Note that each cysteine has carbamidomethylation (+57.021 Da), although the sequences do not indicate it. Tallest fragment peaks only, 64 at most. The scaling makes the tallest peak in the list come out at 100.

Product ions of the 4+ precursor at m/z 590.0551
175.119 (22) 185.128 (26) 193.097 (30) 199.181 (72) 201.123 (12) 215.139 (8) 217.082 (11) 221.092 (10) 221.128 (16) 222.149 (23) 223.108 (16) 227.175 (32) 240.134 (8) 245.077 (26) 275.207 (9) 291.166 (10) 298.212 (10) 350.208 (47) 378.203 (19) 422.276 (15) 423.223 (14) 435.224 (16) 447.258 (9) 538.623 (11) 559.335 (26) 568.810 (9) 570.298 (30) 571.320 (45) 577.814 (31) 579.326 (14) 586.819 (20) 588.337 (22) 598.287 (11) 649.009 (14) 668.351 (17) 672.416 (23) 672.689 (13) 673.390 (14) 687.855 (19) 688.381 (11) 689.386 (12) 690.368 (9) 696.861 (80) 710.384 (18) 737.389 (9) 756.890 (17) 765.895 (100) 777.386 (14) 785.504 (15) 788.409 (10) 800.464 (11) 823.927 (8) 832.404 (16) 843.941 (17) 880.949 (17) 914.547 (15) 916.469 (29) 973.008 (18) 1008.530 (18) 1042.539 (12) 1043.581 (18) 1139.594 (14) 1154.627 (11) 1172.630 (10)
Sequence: KQPPQIESFYPPLDEPSIGSK
Confidence: 90%
Alternatives: n/a
PTMs: none
Calculated monoisotopic mass: 2356.1951 Da
Precursor mass error: -1.6 ppm
Share of listed intensity explained: 11%
Bonds covered: 6 of 20
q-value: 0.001
Source protein: Nibrin (NBN, O60934)
Location: 188-208
Order taken from the database: K1-Q5, I6-Y10, P12-L13, D14-E15, P16-I18, G19-K21
Interpreted peaks: y3 +GSK = 291.166; y6 +PSI = 588.337; y8 +DE = 832.404; y10 +PL = 1042.539; y11 +P = 1139.594; y11 2+ = 570.298; b5 = 579.326; y16-H2O 2+ = 880.949; b2-NH3 = 240.134

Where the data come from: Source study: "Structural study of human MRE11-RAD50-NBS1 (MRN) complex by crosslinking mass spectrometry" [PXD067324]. Source organism: Homo sapiens. Crosslinking mass spectrometry of purified recombinant human MRE11-RAD50-NBS1 (MRN) complex bound to DNA in the presence of ATM, to support cryo-EM structural models of DNA end sensing. One crosslinked gel sample was injected twice with two stepped collision energy settings. Recorded for this sample: material: purified recombinant MRN complex with ATM and DNA; strain: Expi293F (expression host); treatment: BS3 crosslinking with 80 bp dsDNA, ATP and ATM; extract: in-gel trypsin digest. Cleavage enzyme: trypsin. Instrument | Orbitrap Exploris 480. Processing: isotope clusters collapsed and converted to charge 1; other peaks left as measured.